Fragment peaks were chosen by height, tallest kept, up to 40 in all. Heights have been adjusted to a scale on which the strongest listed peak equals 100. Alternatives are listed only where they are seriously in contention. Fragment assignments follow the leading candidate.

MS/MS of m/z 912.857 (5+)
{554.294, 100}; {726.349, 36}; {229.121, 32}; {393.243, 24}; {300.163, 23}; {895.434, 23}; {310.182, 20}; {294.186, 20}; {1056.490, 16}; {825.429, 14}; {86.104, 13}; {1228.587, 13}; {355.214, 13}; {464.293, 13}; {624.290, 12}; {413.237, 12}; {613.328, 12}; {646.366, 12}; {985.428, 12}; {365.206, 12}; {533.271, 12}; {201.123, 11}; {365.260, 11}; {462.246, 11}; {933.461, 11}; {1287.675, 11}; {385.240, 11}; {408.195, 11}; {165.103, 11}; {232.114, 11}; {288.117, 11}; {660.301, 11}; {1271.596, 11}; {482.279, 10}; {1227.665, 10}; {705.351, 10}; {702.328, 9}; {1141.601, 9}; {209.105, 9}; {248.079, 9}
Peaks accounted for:
310.18 y2 +YK
554.29 y4 +PF
726.35 y6 +GD
825.43 y7 +V
985.43 y8 +C[+57.0215]
1056.49 y9 +A
229.12 b2 +ID
413.24 b4 +AL
660.30 b6 +SC[+57.0215]
201.12 a2
408.20 internal PFY
462.25 internal PHVQ
646.37 internal PHVQAL
Suggested sequence: IDALSC[+57.0215]LYVILC[+57.0215]NHSPQVFHPHVQALVPPVVAC[+57.0215]VGDPFYK
How sure: possible, 60%
Alternative assignments: none of these - possible, 40%
Neutral mass: 4559.249 Da

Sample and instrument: Source organism: Homo sapiens. Recorded for this sample: strain: 201B7 induced pluripotent stem cell line (passage 32); material: cell lysate tryptic digest. Peptides were produced with trypsin as the protease. What were the spectra measured on? TripleTOF 5600.